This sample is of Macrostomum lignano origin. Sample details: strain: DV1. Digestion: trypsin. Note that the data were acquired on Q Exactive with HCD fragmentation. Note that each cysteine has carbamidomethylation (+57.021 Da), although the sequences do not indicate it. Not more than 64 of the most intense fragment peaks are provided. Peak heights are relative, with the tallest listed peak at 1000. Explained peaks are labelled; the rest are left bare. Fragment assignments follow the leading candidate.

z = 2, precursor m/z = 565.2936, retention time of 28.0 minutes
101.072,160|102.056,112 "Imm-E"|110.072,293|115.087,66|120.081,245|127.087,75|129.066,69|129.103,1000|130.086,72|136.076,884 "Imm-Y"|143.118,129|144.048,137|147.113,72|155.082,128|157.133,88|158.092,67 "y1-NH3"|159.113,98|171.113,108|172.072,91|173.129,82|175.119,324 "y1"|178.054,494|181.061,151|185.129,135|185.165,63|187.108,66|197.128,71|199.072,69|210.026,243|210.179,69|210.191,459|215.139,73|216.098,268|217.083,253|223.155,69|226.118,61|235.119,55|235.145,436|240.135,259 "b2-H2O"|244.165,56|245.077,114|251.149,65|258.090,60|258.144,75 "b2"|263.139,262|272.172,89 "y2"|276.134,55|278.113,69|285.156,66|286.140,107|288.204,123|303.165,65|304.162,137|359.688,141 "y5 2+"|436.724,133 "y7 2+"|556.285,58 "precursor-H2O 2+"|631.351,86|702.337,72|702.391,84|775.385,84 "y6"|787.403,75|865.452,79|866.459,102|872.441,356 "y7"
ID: KEPGPYWPR (0.99)
Mods: none
Chemical formula: C54H76N14O13
Theoretical neutral mass: 1128.5716 Da
Share of listed intensity explained: 25%
Bond coverage: 5 of 8
Neutral mass: 1128.573 Da
Residues whose order the peaks leave open: K1-E2, P5-W7